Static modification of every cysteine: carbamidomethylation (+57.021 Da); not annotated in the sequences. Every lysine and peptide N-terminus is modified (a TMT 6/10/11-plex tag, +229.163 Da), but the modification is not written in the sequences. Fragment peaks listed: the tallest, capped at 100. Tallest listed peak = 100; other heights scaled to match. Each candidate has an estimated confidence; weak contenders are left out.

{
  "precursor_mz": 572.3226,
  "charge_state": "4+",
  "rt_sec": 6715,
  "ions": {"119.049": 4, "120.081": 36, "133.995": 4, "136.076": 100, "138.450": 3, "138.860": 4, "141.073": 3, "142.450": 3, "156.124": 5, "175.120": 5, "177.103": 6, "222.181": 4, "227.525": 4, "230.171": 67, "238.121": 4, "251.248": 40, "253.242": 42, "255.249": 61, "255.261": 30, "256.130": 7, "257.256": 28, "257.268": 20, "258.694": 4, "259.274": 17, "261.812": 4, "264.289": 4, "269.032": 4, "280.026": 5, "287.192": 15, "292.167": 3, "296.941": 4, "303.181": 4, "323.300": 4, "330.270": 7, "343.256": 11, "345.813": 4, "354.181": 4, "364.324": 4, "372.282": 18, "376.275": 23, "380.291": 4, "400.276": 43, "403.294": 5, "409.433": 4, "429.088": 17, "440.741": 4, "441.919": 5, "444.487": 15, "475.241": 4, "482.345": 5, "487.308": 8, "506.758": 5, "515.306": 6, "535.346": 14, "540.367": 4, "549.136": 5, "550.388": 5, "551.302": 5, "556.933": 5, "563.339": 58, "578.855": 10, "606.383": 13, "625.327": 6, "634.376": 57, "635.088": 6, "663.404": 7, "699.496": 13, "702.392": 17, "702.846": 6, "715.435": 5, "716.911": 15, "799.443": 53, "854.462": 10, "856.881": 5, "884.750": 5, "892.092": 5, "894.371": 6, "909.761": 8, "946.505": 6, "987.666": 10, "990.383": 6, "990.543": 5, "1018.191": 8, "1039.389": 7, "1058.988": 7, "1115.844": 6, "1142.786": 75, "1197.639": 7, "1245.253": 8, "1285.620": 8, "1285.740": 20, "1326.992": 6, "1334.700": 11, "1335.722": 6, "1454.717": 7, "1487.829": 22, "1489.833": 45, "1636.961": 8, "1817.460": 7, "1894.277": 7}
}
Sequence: GIYAYGFEKPSAIQQR - almost certain
Modifications: only the fixed ones
Formula: C100[13C]8H166N24[15N]2O28
Theoretical neutral mass: 2285.2574 Da
Precursor error: +1.7 ppm
Bond coverage: 12 of 15
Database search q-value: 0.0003
Order not shown by the fragments: S11-Q14
Fragment assignments: {"136.08": "Imm-Y", "230.17": "intact tag", "563.34": "b3", "634.38": "b4", "799.44": "y7", "1489.83": "y11", "400.28": "b2", "120.08": "Imm-F", "1487.83": "b9", "1285.74": "y9", "372.28": "a2", "702.39": "y6", "287.19": "b1", "716.91": "y10^2", "535.35": "a3", "606.38": "a4", "854.46": "b6", "578.86": "y8^2", "256.13": "int PSA", "625.33": "int PSAIQQ", "175.12": "y1", "238.12": "int PSA-18", "303.18": "y2"}

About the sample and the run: The sample derives from Cyprinodon variegatus. Recorded for this sample: run type: fraction series; material: liver; sex: male; TMT mix: 5 ethinyl estradiol 100 ng/L pools and 5 solvent control (DMSO) pools; time: 7 days exposure. The proteins were cleaved with trypsin. The peptides were measured on LTQ Orbitrap Elite.